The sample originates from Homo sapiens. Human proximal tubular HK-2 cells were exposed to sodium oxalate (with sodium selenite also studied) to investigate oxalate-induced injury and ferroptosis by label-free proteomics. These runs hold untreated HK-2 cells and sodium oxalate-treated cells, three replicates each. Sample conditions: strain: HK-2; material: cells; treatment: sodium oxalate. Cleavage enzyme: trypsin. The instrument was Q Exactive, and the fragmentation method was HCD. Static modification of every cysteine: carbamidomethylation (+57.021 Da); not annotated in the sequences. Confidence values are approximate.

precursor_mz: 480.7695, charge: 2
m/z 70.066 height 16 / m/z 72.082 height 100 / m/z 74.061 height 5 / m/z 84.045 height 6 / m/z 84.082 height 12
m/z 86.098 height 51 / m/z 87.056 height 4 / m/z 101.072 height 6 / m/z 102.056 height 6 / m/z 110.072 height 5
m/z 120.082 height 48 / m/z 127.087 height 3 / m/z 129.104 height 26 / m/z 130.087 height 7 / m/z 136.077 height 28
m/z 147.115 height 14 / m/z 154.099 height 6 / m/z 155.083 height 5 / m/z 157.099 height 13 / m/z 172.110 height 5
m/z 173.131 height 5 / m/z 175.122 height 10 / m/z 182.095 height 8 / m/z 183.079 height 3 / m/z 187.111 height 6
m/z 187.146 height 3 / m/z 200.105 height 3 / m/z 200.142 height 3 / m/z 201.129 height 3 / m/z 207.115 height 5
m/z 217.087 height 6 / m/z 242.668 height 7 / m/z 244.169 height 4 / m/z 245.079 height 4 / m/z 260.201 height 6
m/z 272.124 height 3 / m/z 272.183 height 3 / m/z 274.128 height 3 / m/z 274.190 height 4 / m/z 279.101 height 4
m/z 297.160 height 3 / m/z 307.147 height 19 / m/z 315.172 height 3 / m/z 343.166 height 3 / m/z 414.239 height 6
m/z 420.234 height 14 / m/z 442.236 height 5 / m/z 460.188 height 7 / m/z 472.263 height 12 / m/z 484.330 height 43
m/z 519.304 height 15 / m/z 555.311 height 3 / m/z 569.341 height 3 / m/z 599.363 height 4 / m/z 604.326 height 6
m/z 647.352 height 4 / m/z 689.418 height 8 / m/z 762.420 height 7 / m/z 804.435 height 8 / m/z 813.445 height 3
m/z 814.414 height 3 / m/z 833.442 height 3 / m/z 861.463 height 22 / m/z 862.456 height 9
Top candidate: VGDGIVLCK
Conf.: firm
Modifications: only the fixed ones; Calculated mass: 959.5110 Da; Specificity: one end was not made by the enzyme; Order not fixed by the main ion series: G4-I5
Assignments: 72.082 -> immonium V, 84.082 -> immonium K-NH3, 86.098 -> immonium L/I, 129.104 -> a2, 130.087 -> y1-NH3, 147.115 -> y1, 157.099 -> b2, 272.124 -> b3, 274.128 -> internal-LC, 307.147 -> y2, 343.166 -> internal-GDGI, 414.239 -> a5, 420.234 -> y3, 442.236 -> b5, 472.263 -> precursor-NH3++, 519.304 -> y4, 689.418 -> y6, 804.435 -> y7, 814.414 -> b8, 861.463 -> y8